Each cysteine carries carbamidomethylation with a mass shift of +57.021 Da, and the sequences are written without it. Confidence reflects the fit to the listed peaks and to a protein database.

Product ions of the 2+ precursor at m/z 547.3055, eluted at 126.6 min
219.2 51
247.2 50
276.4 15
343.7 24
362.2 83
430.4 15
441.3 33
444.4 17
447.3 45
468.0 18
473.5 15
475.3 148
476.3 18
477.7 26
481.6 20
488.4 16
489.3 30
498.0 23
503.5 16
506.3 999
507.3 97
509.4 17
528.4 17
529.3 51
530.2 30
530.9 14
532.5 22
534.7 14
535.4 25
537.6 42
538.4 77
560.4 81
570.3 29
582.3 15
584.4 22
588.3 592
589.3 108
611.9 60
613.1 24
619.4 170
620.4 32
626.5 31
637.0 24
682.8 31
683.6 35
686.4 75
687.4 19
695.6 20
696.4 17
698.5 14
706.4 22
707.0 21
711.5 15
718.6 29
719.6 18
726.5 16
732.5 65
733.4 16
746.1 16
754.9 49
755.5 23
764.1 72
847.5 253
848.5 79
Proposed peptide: VFDLIPFSR
Confidence: confident, 99%
Chemical formula: C53H80N12O13
Precursor mass error: -0.3 ppm
Intensity explained: 72%
Backbone bonds with an ion: 4 of 8
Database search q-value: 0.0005
Measured neutral mass: 1092.596 Da
Peak annotations:
219.2 51 a2
247.2 50 b2
276.4 15 unknown
343.7 24 unknown
362.2 83 b3
430.4 15 unknown
441.3 33 unknown
444.4 17 unknown
447.3 45 a4
468.0 18 unknown
473.5 15 unknown
475.3 148 b4
476.3 18 b4 13C
477.7 26 unknown
481.6 20 unknown
488.4 16 unknown
489.3 30 unknown
498.0 23 unknown
503.5 16 unknown
506.3 999 y4
507.3 97 y4 13C
509.4 17 unknown
528.4 17 unknown
529.3 51 unknown
530.2 30 unknown
530.9 14 unknown
532.5 22 unknown
534.7 14 unknown
535.4 25 unknown
537.6 42 unknown
538.4 77 prec-H2O++
560.4 81 a5
570.3 29 b5-H2O
582.3 15 unknown
584.4 22 unknown
588.3 592 b5
589.3 108 b5 13C
611.9 60 unknown
613.1 24 unknown
619.4 170 y5
620.4 32 y5 13C
626.5 31 unknown
637.0 24 unknown
682.8 31 unknown
683.6 35 unknown
686.4 75 unknown
687.4 19 unknown
695.6 20 unknown
696.4 17 unknown
698.5 14 unknown
706.4 22 unknown
707.0 21 unknown
711.5 15 unknown
718.6 29 unknown
719.6 18 unknown
726.5 16 unknown
732.5 65 y6
733.4 16 y6 13C
746.1 16 unknown
754.9 49 unknown
755.5 23 unknown
764.1 72 unknown
847.5 253 y7
848.5 79 y7 13C

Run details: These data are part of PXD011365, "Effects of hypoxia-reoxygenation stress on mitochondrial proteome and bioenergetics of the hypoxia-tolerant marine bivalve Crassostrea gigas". Taxonomy: Magallana gigas. Sample conditions: material: gill mitochondria; extract: phosphoprotein-enriched mitochondrial proteins. Peptides were generated by digestion with trypsin. Ion dissociation was performed by CID. Expect fragment mass errors of up to 0.5 m/z.